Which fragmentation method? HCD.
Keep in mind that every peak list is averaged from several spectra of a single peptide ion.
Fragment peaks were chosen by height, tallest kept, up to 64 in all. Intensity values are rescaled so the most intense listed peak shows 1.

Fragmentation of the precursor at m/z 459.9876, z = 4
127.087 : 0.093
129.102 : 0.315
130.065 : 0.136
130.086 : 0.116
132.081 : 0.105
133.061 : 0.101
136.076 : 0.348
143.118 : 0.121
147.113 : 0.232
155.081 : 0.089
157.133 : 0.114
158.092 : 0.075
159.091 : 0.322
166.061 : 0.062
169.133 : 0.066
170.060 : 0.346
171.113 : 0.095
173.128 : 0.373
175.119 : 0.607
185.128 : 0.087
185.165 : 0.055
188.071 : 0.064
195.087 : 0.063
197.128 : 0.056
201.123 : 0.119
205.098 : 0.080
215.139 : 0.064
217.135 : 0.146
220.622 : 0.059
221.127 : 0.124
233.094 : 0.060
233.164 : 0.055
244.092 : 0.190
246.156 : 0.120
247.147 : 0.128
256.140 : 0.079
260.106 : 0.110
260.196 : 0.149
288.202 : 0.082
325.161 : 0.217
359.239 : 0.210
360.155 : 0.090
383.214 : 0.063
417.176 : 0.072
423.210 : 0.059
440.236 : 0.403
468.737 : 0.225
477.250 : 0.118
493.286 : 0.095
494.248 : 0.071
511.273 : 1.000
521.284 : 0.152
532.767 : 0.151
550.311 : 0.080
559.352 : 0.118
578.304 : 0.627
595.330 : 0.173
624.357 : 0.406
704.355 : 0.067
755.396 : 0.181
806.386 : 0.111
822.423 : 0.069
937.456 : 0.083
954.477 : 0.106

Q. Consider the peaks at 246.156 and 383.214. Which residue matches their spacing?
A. They sit 137.058 apart, and that matches histidine (H) (residue mass 137.059).

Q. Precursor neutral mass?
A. 1835.921 Da, calculated as (m/z − 1.00728) × 4.

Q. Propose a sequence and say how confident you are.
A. QGRPVGPFDQMIAGHAR
Chance of being right: 99%

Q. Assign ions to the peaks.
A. 127.087 internal GP-CO | 155.081 internal GP | 157.133 internal IA-CO | 158.092 a2+ | 169.133 internal PV-CO | 175.119 y1+ | 185.128 internal IA | 195.087 internal GH | 197.128 internal PV | 220.622 y4++ | 244.092 internal DQ | 246.156 y2+ | 256.140 y5++ | 260.106 internal QM | 325.161 b3-NH3+ | 360.155 internal PFD | 383.214 y3+ | 417.176 internal GPFD | 423.210 y4-NH3+ | 440.236 y4+ | 468.737 b9-H2O++ | 494.248 y5-NH3+ | 511.273 y5+ | 521.284 b5-NH3+ | 532.767 b10-H2O++ | 578.304 b6-NH3+ | 595.330 b6+ | 624.357 y6+ | 755.396 y7+ | 822.423 b8-NH3+ | 937.456 b9-NH3+ | 954.477 b9+